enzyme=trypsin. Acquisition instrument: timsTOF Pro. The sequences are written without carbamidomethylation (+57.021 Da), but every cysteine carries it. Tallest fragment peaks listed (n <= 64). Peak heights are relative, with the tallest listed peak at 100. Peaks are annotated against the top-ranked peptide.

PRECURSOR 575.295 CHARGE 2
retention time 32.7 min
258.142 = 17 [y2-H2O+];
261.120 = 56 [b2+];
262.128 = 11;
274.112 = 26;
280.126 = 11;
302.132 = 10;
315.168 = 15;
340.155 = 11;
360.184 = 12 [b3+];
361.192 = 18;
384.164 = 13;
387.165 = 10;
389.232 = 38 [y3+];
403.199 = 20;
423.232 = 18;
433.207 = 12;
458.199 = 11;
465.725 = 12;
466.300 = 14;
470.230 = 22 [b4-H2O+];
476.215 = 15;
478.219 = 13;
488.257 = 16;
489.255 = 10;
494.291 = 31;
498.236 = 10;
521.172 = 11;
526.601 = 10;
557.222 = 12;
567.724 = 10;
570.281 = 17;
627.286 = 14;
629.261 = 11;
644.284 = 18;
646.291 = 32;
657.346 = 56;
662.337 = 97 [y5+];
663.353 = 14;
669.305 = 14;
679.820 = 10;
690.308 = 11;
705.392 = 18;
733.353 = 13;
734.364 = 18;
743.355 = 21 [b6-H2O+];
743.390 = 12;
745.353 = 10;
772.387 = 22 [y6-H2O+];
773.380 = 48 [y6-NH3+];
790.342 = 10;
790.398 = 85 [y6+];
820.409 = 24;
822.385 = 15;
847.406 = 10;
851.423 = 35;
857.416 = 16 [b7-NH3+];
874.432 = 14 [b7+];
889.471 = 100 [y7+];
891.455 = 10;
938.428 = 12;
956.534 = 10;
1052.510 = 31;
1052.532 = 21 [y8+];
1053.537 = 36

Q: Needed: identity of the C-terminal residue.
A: It is lysine (K).

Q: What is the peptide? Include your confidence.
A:
#1 PYVQSWLEK - confident

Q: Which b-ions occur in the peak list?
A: b2, b3 and b7.

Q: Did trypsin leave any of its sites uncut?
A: It has none.

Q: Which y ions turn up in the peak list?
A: y3, y5, y6, y7 and y8.